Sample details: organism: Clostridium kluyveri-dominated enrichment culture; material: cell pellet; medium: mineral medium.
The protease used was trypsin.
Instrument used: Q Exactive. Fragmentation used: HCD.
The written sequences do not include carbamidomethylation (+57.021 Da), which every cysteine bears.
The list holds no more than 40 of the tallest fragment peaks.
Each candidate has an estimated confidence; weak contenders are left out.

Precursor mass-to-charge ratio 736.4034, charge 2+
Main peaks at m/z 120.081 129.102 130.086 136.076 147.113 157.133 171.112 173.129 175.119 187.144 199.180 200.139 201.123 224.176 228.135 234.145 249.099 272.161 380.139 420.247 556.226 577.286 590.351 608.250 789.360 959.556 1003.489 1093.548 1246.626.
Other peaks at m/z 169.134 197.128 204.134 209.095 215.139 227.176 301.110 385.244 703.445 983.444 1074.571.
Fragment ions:
* 147.113 = y(1)
* 234.145 = y(2)
* 577.286 = y(5)
* 789.360 = y(7)
* 1003.489 = y(9)
* 129.102 = y(1)-H2O
* 130.086 = y(1)-NH3
* 224.176 = b(2)-H2O
First choice: KLNITIPDDLN(deam)SK, 0.80 or something unlisted, 0.20
Observed mass: 1470.792 Da